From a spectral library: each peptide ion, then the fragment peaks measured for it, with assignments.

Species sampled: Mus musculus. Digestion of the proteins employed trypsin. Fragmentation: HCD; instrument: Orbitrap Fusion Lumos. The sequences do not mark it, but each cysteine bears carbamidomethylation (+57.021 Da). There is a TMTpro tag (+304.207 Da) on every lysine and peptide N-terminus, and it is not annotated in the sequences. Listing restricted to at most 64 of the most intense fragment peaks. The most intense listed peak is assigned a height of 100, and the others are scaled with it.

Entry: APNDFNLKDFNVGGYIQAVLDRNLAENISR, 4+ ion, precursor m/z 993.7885
120.081	11	imm. F
136.075	8	imm. Y
175.119	26	y1+
178.259	39	?
230.170	27	?
232.177	12	?
245.124	7	y2-NH3+
262.151	7	y2+
305.215	24	tag ion
327.130	10	internal-PND
348.257	23	a1+
376.251	100	b1+
451.319	11	?
489.277	24	y4+
536.796	61	y9++
587.349	6	b3+
689.361	6	y6+
702.375	38	b4+
735.908	10	y13++
754.942	12	b8++
785.443	11	?
802.443	6	y7+
812.453	20	b9++
886.491	7	?
916.488	14	y8+
943.007	14	b11++
950.027	10	?
963.482	14	b6+
966.192	7	y23+++
966.524	14	y17++
989.533	12	prec-NH3++++
989.782	24	prec-NH3++++ isotope
1004.224	11	?
1042.237	9	?
1044.558	10	y19++
1049.558	7	b14++
1055.559	9	y9-NH3+
1072.584	15	y9+
1076.564	9	b7+
1090.923	13	y26+++
1101.584	8	y20++
1102.088	19	y20++ isotope
1131.094	8	b15++
1166.610	6	y21-NH3++
1170.590	8	y10-NH3+
1175.119	54	y21++
1193.960	12	?
1199.630	20	y29+++
1199.965	59	b27+++
1232.634	24	y22++
1248.657	15	?
1265.661	13	?
1271.332	14	?
1271.669	48	?
1283.668	9	y11-NH3+
1382.752	6	y12-NH3+
1449.288	6	?
1556.316	8	?
1556.819	21	?
1562.853	7	?
1711.370	7	?
1719.376	8	?
1817.921	6	?
1826.926	10	?
Certainty: 99%